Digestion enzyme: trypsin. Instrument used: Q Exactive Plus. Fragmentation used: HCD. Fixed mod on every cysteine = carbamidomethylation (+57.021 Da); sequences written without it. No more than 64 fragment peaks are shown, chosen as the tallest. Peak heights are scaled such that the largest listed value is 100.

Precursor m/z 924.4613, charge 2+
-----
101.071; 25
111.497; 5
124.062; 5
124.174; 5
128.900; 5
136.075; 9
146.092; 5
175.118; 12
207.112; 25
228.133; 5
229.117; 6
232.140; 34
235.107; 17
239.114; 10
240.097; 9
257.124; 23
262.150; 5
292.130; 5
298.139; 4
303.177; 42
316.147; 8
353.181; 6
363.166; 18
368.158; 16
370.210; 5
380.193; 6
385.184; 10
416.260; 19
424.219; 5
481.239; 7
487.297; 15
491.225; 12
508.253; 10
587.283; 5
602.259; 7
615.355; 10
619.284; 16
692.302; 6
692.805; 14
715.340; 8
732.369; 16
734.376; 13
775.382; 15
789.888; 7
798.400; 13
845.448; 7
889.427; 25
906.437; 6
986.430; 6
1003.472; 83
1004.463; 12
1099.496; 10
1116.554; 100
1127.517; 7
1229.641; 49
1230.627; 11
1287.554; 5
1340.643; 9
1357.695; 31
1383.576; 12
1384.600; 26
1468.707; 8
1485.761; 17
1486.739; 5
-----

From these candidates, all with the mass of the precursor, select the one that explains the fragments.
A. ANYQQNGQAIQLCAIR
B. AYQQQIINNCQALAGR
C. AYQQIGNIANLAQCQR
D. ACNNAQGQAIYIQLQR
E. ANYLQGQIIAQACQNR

It's B: AYQQQIINNCQALAGR. How many b and y ions does each candidate match? 1 for A, 19 for B, 9 for C, 3 for D and 2 for E.

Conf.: confident
Ion assignments:
  175.118 y1
  232.140 y2
  303.177 y3
  416.260 y4
  487.297 y5
  615.355 y6
  775.382 y7
  889.427 y8
  1003.472 y9
  1116.554 y10
  1229.641 y11
  1357.695 y12
  1485.761 y13
  235.107 b2
  363.166 b3
  491.225 b4
  619.284 b5
  732.369 b6
  845.448 b7
  602.259 b5-17
  715.340 b6-17
  207.112 a2
  228.133 int IN
  257.124 int QQ
  292.130 int YQ
  370.210 int QQI
  385.184 int QQQ
  101.071 imm. Q
  136.075 imm. Y